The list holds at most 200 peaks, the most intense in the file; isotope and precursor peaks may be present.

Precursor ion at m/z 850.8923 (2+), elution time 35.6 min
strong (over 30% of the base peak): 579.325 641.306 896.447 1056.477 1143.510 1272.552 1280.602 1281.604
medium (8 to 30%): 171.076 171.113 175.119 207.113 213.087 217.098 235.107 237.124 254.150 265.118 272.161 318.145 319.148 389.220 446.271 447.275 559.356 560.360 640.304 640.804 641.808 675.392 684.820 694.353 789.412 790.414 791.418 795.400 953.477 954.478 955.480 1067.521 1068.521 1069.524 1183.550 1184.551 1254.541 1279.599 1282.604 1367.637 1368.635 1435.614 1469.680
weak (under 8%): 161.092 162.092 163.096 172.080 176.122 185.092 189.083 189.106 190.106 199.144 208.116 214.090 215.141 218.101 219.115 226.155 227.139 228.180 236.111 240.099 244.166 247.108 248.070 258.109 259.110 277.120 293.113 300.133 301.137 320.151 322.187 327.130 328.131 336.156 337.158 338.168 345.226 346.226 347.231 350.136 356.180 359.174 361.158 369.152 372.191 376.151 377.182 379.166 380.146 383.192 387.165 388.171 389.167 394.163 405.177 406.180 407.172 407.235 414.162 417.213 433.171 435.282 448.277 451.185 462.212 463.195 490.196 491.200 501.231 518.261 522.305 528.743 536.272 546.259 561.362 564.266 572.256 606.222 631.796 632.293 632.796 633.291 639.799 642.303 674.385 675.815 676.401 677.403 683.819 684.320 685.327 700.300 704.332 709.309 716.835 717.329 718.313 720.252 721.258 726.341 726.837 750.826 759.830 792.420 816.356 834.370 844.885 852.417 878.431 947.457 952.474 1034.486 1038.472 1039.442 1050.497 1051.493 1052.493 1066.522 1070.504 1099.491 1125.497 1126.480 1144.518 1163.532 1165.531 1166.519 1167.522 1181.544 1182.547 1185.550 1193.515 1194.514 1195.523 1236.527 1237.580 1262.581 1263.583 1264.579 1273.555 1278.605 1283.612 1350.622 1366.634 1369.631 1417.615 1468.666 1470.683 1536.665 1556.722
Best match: FSTSPDNYDDITGIR - strong, 90%
Mods: none
Calculated monoisotopic mass: 1699.7689 Da
Mass error: +0.6 ppm
From protein: Jacalin-type lectin domain-containing protein (A0A3Q2GSZ5)
Neutral mass: 1699.770 Da
Assigned peaks:
m/z 175.12: y1
m/z 176.12: y1 M+1
m/z 207.11: a2
m/z 217.10: b2-H2O
m/z 235.11: b2
m/z 318.15: b3-H2O
m/z 336.16: b3
m/z 345.23: y3
m/z 405.18: b4-H2O
m/z 446.27: y4
m/z 559.36: y5
m/z 639.80: y11^2
m/z 674.39: y6
m/z 789.41: y7
m/z 952.47: y8
m/z 1066.52: y9
m/z 1163.53: y10-H2O
m/z 1181.54: y10
m/z 1278.61: y11
m/z 1536.67: y14-NH3

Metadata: Organism of origin: Equus caballus. The sample: material: spermatozoa (semen pellet). Digestion enzyme: trypsin. Instrument: Q Exactive HF, HCD.